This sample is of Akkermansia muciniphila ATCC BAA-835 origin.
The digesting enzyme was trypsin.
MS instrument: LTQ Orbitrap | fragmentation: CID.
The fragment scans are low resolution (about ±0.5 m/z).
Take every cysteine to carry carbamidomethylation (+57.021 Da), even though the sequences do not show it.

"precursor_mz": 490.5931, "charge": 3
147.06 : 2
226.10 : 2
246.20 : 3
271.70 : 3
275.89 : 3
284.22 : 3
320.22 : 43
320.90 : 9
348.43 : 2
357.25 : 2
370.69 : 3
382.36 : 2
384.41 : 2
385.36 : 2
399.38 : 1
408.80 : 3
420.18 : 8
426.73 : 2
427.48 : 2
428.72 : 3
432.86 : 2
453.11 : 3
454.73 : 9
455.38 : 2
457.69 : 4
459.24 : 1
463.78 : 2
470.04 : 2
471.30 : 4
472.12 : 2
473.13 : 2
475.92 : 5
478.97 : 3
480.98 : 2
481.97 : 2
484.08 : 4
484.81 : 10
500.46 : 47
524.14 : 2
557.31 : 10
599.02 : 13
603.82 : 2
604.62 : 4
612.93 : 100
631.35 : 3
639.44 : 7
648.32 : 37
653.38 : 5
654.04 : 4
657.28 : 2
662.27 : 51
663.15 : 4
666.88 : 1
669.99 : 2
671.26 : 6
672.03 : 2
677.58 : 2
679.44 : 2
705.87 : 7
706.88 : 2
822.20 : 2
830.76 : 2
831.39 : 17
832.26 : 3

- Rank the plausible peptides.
  RNRPDTVCPQVK
Chance of being right: 99%
Alternative assignments: none

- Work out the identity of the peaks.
  y2	246.20
y4	471.30
y5	631.35
y7	831.39
y11(2+)	657.28
b5	639.44
b5(2+)	320.22
b6(2+)	370.69
b8(2+)	500.46
b10(2+)	612.93
b11(2+)	662.27
y11-H2O(2+)	648.32
prec-H2O(3+)	484.81
y7 iso1	832.26

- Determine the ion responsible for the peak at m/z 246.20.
  The m/z 246.20 peak is y2, meaning the last 2 residues (VK), charge 1+.

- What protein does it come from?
  Branched-chain-amino-acid aminotransferase (ilvE, B2UQ25), residues 138 to 149.

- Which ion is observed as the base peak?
  m/z 612.93, ion b10(2+), the first 10 residues (RNRPDTVCPQ), charge 2+.

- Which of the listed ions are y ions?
  y2, y4, y5, y7 and y11.